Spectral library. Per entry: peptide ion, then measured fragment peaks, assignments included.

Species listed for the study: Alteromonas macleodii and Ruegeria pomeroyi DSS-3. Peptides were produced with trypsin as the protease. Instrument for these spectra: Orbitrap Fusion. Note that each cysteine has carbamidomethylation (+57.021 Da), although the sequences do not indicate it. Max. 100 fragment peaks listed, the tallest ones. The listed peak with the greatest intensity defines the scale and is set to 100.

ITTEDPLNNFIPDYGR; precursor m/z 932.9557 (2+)
158.092	1	y1-NH3
175.119	5	y1
183.113	2	?
183.149	6	PL-CO internal
185.092	5	DP-CO internal
187.144	7	a2
197.128	7	b2-H2O
203.102	7	TT internal
211.144	4	PL internal
213.086	4	DP internal
215.114	2	y2-NH3
215.139	8	b2
229.093	2	NN internal
231.097	5	TE internal
232.140	8	y2
245.076	2	ED internal
280.165	4	?
298.176	10	b3-H2O
314.135	2	?
325.186	8	PLN internal
326.166	2	?
328.113	3	TED-H2O internal
346.124	16	TED internal
376.157	4	?
378.175	2	y3-NH3
395.203	52	y3
409.208	2	?
411.150	3	?
422.202	2	?
427.220	2	b4-H2O
429.160	2	?
439.228	5	PLNN internal
440.213	2	DPLN internal
445.229	2	b4
447.171	7	TTED internal
489.241	1	?
493.201	1	y4-NH3
510.230	4	y4
524.235	5	?
541.277	2	?
542.241	2	b5-H2O
547.249	2	?
552.241	1	?
554.255	1	?
558.304	2	?
560.254	5	b5
569.271	4	?
586.298	6	PLNNF internal
589.271	1	y5-H2O
590.256	4	y5-NH3
607.282	100	y5
644.819	2	y11-NH3++
653.334	6	y11++
654.346	3	?
657.305	2	b6
665.333	1	?
671.399	1	?
682.353	3	?
699.380	4	PLNNFI internal
701.320	2	?
720.366	17	y6
752.375	1	b7-H2O
770.393	2	b7
771.375	1	?
797.379	1	?
814.418	1	?
867.433	13	y7
884.437	1	b8
914.381	1	?
964.449	2	y8-NH3
981.475	14	y8
998.477	1	b9
1078.495	3	y9-NH3
1095.519	15	y9
1110.526	1	?
1127.538	1	b10-H2O
1128.525	3	b10-NH3
1145.550	2	b10
1208.604	5	y10
1219.572	2	?
1241.615	1	?
1288.635	4	y11-NH3
1305.656	45	y11
1403.670	2	?
1404.648	1	?
1420.683	8	y12
1549.723	3	y13
1650.773	4	y14
Certainty: 0.99

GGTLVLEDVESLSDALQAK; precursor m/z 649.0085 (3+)
159.076	7	GT internal
170.092	10	?
173.128	22	?
175.119	7	?
181.060	3	?
185.165	15	LV-CO internal
187.072	5	DA internal
187.107	13	DV-CO internal
187.144	5	TL-CO internal
198.087	17	b3-H2O
199.071	9	ES-H2O internal
200.103	4	QA internal
201.123	12	y2-NH3
203.066	8	SD internal
213.159	15	LV internal
215.103	6	DV internal
215.139	11	TL internal
216.097	29	b3
217.081	7	ES internal
218.150	20	y2
225.123	4	LE-H2O internal
227.065	3	ED-H2O internal
229.116	6	VE internal
242.149	18	?
243.133	11	LE internal
245.076	11	ED internal
246.156	31	?
266.149	4	?
270.145	5	?
274.103	20	SDA internal
283.176	26	?
297.155	6	?
298.138	8	VES-H2O internal
300.154	4	DAL internal
301.186	13	a4
311.171	28	b4-H2O
313.186	8	ALQ internal
315.167	4	?
316.149	4	VES internal
326.135	5	EDV-H2O internal
328.197	15	y3-H2O
329.181	42	b4
341.182	3	?
344.144	10	EDV internal
346.208	23	y3
358.160	24	LED internal
361.184	4	?
365.217	5	?
369.176	3	?
382.245	10	?
383.229	7	?
384.225	4	ALQA internal
387.186	11	LSDA internal
400.255	12	a5
410.240	21	b5-H2O
413.161	3	?
424.255	4	?
427.181	4	?
428.253	19	b5
429.239	8	?
442.266	4	y4-NH3
457.229	14	VLED internal
459.292	25	y4
508.250	10	?
515.244	5	?
523.324	10	b6-H2O
526.249	4	?
530.329	35	y5
541.333	6	b6
579.287	28	?
586.277	8	?
623.309	4	?
645.356	41	y6
652.369	7	b7-H2O
653.362	3	?
655.291	4	?
670.375	4	b7
673.302	4	?
678.357	5	?
714.378	4	y7-H2O
715.365	5	y7-NH3
732.387	100	y7
735.376	22	?
767.392	12	b8-H2O
785.404	5	b8
786.392	5	?
806.415	7	?
845.471	19	y8
866.458	9	b9-H2O
884.467	5	b9
914.499	5	y9-H2O
915.486	4	?
921.440	5	?
932.503	37	y9
995.501	4	b10-H2O
1022.479	3	?
1043.536	8	y10-H2O
1061.546	19	y10
1082.534	6	b11-H2O
1275.638	6	y12
Certainty: 0.99